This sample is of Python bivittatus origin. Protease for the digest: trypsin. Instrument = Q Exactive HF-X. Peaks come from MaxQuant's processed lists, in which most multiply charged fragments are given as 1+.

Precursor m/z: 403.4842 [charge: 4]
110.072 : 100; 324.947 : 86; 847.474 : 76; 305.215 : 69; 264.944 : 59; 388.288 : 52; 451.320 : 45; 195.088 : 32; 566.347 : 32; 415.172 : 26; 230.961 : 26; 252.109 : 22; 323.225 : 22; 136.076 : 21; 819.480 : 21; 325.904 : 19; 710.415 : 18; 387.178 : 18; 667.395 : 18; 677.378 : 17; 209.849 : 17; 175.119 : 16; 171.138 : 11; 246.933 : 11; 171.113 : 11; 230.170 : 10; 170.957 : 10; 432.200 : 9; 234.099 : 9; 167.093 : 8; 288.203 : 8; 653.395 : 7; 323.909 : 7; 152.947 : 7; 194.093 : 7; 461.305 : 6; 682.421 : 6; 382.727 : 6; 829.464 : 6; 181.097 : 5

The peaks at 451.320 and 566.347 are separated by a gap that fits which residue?
The spacing comes out at 115.027. That corresponds to aspartate (D), residue mass 115.027.

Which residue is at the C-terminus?
That is lysine (K).

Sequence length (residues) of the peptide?
Peptide length = 9 residues.

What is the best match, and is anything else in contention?
1. HGGYK(+304.21)PTDK(+304.21) [99%]

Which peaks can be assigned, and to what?
110.072 -> imm. H; 136.076 -> imm. Y; 167.093 -> a2+; 195.088 -> b2+; 234.099 -> b3-H2O+; 252.109 -> b3+; 305.215 -> intact tag; 382.727 -> y4++; 387.178 -> a4+; 415.172 -> b4+; 451.320 -> y1+; 566.347 -> y2+; 653.395 -> int(GYK(+304.21)); 667.395 -> y3+; 710.415 -> int(GGYK(+304.21)); 819.480 -> a5+; 829.464 -> b5-H2O+; 847.474 -> b5+

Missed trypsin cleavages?
No.